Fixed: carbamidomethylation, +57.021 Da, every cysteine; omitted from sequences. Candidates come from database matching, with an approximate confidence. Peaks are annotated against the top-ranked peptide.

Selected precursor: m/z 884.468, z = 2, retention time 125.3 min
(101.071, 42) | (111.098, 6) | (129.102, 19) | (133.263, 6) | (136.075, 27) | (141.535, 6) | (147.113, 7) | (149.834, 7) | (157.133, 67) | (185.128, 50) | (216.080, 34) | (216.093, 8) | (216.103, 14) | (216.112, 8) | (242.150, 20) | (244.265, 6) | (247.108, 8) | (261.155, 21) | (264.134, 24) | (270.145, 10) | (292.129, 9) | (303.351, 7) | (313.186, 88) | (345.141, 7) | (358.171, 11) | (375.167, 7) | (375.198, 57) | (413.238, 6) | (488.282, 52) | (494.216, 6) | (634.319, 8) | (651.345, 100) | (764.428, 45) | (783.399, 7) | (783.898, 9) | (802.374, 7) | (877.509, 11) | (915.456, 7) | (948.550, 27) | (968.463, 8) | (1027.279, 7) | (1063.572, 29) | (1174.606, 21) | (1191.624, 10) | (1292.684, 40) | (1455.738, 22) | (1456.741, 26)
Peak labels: 147.11 [y1], 261.16 [y2], 375.20 [y3], 488.28 [y4], 651.35 [y5], 764.43 [y6], 877.51 [y7], 948.55 [y8], 1063.57 [y9], 1191.62 [y10], 1292.68 [y11], 1455.74 [y12], 185.13 [b2], 313.19 [b3], 129.10 [y1-H2O], 358.17 [y3-NH3], 634.32 [y5-NH3], 1174.61 [y10-NH3], 783.40 [y13-H2O++], 783.90 [y13-NH3++], 802.37 [b7-H2O], 157.13 [a2], 242.15 [internal IQ], 264.13 [internal QY-CO], 292.13 [internal QY], 345.14 [internal TQD], 413.24 [internal DALI], 101.07 [imm(Q)], 136.08 [imm(Y)], 1456.74 [y12 13C]
Matches: {"AIQYTQDALIYLNNK": 0.99}
Mods: none
Formula: C80H126N20O25
Intensity explained: 85%
Bond coverage: 13 of 14
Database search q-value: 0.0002
Protein match: YfdX protein (NAMH_1322, B9L5S7)
Location: 52-66
Observed mass: 1766.921 Da

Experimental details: Origin (species): Nautilia sp. PV-1. Experimental condition: strain: PV-1; material: cells; genome: NZ_CP026530. Proteins were proteolysed with trypsin. Run on Q Exactive HF.